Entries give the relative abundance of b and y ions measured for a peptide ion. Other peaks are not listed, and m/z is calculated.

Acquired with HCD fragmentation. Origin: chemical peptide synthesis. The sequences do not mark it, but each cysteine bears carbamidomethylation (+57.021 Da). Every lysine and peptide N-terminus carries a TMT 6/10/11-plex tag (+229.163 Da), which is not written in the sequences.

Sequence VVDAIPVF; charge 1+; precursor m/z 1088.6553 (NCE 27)
923.576 ... 3 = b7
824.508 ... 2 = b6
727.455 ... 100 = b5
614.371 ... 44 = b4
543.334 ... 21 = b3
428.307 ... 7 = b2
362.207 ... 5 = y3
329.239 ... 8 = b1

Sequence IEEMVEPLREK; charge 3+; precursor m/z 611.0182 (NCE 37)
1359.750 ... 2 = y9
1230.708 ... 1 = y8
1170.628 ... 1 = b8
1099.667 ... 2 = y7
1000.599 ... 4 = y6
960.491 ... 41 = b6
871.556 ... 8 = y5
831.448 ... 27 = b5
744.900 ... 30 = y10++
732.380 ... 43 = b4
728.389 ... 3 = b10++
680.379 ... 15 = y9++
663.868 ... 5 = b9++
661.419 ... 2 = y3
615.858 ... 18 = y8++
601.339 ... 31 = b3
550.337 ... 3 = y7++
505.318 ... 20 = y2
500.803 ... 3 = y6++
472.297 ... 13 = b2
436.282 ... 100 = y5++
376.276 ... 24 = y1
343.254 ... 15 = b1
331.213 ... 3 = y3++
253.163 ... 1 = y2++

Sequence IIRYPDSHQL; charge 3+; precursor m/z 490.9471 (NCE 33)
1074.615 ... 14 = b7
987.582 ... 8 = b6
775.503 ... 4 = b4
696.331 ... 3 = y6
670.370 ... 2 = b9++
612.439 ... 2 = b3
606.340 ... 55 = b8++
537.811 ... 59 = b7++
494.295 ... 100 = b6++
484.251 ... 7 = y4
436.781 ... 3 = b5++
397.219 ... 1 = y3
388.255 ... 7 = b4++
348.669 ... 2 = y6++
306.723 ... 3 = b3++
260.160 ... 9 = y2
132.102 ... 6 = y1

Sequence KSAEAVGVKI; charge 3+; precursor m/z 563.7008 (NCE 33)
1200.735 ... 2 = b8
1102.667 ... 4 = y9
1101.667 ... 2 = b7
1044.645 ... 3 = b6
1015.635 ... 2 = y8
945.577 ... 7 = b5
944.598 ... 5 = y7
874.540 ... 3 = b4
815.555 ... 12 = y6
744.518 ... 14 = y5
645.450 ... 54 = y4
600.871 ... 25 = b8++
588.428 ... 10 = y3
587.428 ... 2 = b1
551.837 ... 19 = y9++
551.337 ... 42 = b7++
522.826 ... 100 = b6++
508.321 ... 1 = y8++
489.360 ... 32 = y2
473.292 ... 94 = b5++
472.803 ... 9 = y7++
437.774 ... 77 = b4++
373.252 ... 25 = b3++
372.763 ... 3 = y5++
337.734 ... 12 = b2++
294.718 ... 4 = y3++
294.218 ... 14 = b1++
132.102 ... 1 = y1

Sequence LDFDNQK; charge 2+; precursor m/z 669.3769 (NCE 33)
995.500 ... 26 = y6
962.478 ... 9 = b6
880.473 ... 38 = y5
834.419 ... 9 = b5
733.404 ... 16 = y4
720.377 ... 76 = b4
618.377 ... 89 = y3
605.350 ... 12 = b3
504.334 ... 15 = y2
458.281 ... 100 = b2
376.276 ... 38 = y1
343.254 ... 45 = b1